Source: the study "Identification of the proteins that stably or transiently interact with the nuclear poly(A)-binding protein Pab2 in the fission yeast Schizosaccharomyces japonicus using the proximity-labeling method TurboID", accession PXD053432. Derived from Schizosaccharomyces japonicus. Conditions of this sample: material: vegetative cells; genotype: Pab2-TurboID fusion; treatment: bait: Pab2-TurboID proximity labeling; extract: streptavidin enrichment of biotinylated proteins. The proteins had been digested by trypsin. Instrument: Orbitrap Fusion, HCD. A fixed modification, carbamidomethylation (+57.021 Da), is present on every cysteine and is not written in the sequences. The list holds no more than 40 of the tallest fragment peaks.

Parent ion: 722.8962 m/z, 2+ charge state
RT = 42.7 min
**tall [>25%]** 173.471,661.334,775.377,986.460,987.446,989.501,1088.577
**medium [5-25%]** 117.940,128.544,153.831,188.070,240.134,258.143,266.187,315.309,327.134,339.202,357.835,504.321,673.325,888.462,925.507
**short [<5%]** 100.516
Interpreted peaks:
  661.334 y5
  775.377 y6
  888.462 y7
  989.501 y8
  1088.577 y9
  258.143 b3
  925.507 y8-64
  240.134 b3-18
  339.202 b4-18
Top candidate: AVSVVTLNPEM[Oxidation]LR
Confidence: 0.99
Molecular formula: C62H109N17O20S | Calculated mass: 1443.7756 Da | Mass error: +1.6 ppm | Explained intensity: 42% | Bonds covered: 6 of 12 | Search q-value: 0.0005 | Precursor neutral mass: 1443.778 Da